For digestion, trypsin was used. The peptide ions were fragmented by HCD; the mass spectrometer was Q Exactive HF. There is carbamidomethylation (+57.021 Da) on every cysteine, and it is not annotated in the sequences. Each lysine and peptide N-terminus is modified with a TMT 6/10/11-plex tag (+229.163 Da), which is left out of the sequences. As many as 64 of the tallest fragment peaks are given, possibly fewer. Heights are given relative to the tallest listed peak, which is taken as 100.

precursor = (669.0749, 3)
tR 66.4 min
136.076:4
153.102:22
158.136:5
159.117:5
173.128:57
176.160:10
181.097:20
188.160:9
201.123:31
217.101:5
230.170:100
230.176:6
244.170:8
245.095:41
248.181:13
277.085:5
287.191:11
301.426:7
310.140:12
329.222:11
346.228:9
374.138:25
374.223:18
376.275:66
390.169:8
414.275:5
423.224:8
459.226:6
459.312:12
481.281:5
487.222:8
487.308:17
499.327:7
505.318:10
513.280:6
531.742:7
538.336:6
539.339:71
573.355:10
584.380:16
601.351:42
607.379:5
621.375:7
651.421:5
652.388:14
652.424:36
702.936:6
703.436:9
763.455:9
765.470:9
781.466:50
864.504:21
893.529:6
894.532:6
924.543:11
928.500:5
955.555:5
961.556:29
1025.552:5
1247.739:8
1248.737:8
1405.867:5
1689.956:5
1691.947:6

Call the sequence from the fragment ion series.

Taking the precursor at m/z 669.0749 with its charge of 3+, we get a neutral mass of 2004.203 Da.

y ladder from the C-terminus, baseline water + proton = 19.018:
y1 376.275: +357.257 = K(+229.16)
y2 505.318: +129.043 = E
y3 652.388: +147.070 = F
y4 765.470: +113.082 = L/I
y5 893.529: +128.059 = Q
Remaining mass between the last y ion and MH+: 1111.68 = a stretch of undetermined residues

In the b series, reading runs from the N-terminus and begins at a proton (1.007):
b1 287.191: +286.184 = G with the terminal +229.16
b2 374.223: +87.032 = S
b3 487.308: +113.085 = L/I
b4 601.351: +114.043 = N

Across the two ladders, b 601.351 to the complement of y 893.529: 511.34 = a stretch of undetermined residues

Partial sequence: GSLN<511.34>QLFEK. Each L may be isoleucine.

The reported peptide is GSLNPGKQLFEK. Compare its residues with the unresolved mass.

511.34: PGK(tmt), 511.332 by calculation
Calculated mass 2004.198 Da; observed 2004.203 Da.

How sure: almost certain
Fragment assignments: 230.170 is cleaved tag | 287.191 is b1 | 346.228 is a2 | 374.223 is b2 | 376.275 is y1 | 459.312 is a3 | 487.308 is b3 | 505.318 is y2 | 573.355 is a4 | 601.351 is b4 | 652.388 is y3 | 702.936 is y8 2+ | 703.436 is y8 2+ iso1 | 765.470 is y4 | 893.529 is y5 | 894.532 is y5 iso1